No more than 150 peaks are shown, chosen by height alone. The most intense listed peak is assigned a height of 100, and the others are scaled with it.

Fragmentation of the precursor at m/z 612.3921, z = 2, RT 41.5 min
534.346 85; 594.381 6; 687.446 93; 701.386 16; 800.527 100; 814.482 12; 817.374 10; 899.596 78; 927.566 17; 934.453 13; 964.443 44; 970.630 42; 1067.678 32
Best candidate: GVPAVIGVLGTIK
Probability correct: 0.90
Other candidates: none found
Molecular formula: C57H102N14O15
Precursor error: +3.9 ppm
Explained intensity: 79%
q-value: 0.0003
Protein's organism: Arabidopsis thaliana
Neutral mass: 1222.770 Da
Matched peaks:
  534.346 y11++
  687.446 y7+
  800.527 y8+
  899.596 y9+
  970.630 y10+
  1067.678 y11+

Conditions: Organism(s): Arabidopsis thaliana. Conditions of this sample: strain: Col-0; time: 2.5 weeks growth; medium: soil, 16 hour photoperiod. Proteolytic enzyme: trypsin. Measured on Q Exactive.